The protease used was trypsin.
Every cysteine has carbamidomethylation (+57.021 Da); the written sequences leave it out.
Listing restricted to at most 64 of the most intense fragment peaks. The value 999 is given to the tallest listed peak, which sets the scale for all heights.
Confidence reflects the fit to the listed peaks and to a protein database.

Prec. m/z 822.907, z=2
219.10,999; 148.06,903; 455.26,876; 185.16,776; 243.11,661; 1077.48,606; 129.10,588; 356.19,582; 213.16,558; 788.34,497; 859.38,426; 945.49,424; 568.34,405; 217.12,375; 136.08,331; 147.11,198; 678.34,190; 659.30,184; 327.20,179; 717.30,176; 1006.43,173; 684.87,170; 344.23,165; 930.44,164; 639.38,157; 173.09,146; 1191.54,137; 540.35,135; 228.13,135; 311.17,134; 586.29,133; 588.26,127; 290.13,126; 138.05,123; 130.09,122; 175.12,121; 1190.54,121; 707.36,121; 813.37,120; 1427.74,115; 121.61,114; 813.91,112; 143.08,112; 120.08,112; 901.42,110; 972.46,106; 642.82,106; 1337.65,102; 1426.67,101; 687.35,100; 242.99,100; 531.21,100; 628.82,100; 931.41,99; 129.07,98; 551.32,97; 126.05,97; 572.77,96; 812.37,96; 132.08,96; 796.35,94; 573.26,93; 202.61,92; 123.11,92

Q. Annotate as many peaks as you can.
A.
143.08	internal AA
148.06	y1+
185.16	a2+
213.16	b2+
219.10	y2+
228.13	internal LN
243.11	internal NQ
290.13	y3+
327.20	b3+
356.19	internal LNQ
455.26	b4+
540.35	a5+
551.32	b5-NH3+
568.34	b5+
639.38	b6+
642.82	b12++
678.34	b13++
813.91	prec-H2O++
859.38	y9-H2O+
1006.43	y10+
1077.48	y11+
1190.54	y12+
1191.54	y12+ iso1
1337.65	b13-H2O+

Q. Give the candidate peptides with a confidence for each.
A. VLNQIAEKN[Deamidated]GSEAAAE, probability 90%

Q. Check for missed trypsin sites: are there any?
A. 1 in total, after K8.

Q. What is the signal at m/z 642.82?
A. The ion at m/z 642.82 is b12++, corresponding to the first 12 residues (VLNQIAEKNGSE), charge 2+.

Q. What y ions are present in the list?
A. y1, y2, y3, y10, y11 and y12.